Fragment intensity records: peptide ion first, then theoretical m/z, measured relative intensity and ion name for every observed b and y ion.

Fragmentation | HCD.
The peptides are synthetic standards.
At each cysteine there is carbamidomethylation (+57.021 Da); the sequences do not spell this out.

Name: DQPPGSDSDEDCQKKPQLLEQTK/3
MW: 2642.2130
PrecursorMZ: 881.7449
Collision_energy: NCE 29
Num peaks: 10
244.0928 50 b2
341.1456 6 b3
750.9138 17 y12^2
956.5411 33 y8
973.9780 11 y16^2
1013.4446 6 b18^2
1031.4915 11 y17^2
1103.5182 17 y19^2
1152.0447 83 y20^2
1200.5710 100 y21^2

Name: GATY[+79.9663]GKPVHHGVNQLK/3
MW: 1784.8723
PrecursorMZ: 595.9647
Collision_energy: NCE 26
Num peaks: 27
129.0659 19 b2
147.1128 19 y1
230.1135 19 b3
260.1969 6 y2
398.2272 100 y7^2
466.7567 19 y8^2
473.1432 10 b4
496.2235 16 b9^2
502.2984 3 y4
530.1647 6 b5
593.2637 6 b11^2
601.3668 6 y5
628.8647 10 y11^2
642.7979 3 b12^2
657.3755 90 y12^2
658.2596 13 b6
658.3882 68 y6
699.8193 10 b13^2
763.8486 39 b14^2
778.8903 64 y13^2
795.4471 19 y7
820.3907 39 b15^2
829.4141 90 y14^2
854.3808 6 b8
932.5061 6 y8
991.4397 35 b9
1128.6272 3 y10

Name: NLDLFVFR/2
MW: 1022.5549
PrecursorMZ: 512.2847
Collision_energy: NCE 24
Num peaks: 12
175.1190 3 y1
228.1343 36 b2
322.1874 7 y2
343.1612 14 b3
421.2558 12 y3
455.2633 2 y7^2
456.2453 4 b4
568.3242 29 y4
603.3137 1 b5
681.4083 25 y5
796.4352 100 y6
909.5193 2 y7

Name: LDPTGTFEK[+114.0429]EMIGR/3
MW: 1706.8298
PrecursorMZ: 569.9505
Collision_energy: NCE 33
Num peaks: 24
175.1190 16 y1
229.1183 56 b2
232.1404 58 y2
326.1711 2 b3
345.2245 50 y3
424.2263 16 y6^2
476.2650 78 y4
488.7477 4 y7^2
562.2819 13 y8^2
585.2878 3 b6
605.3076 97 y5
612.8057 10 y9^2
641.3165 15 y10^2
691.8403 26 y11^2
732.3563 6 b7
740.3666 100 y12^2
797.8801 4 y13^2
847.4454 37 y6
861.3989 3 b8
976.4880 33 y7
1123.5564 30 y8
1224.6041 10 y9
1281.6256 30 y10
1382.6732 14 y11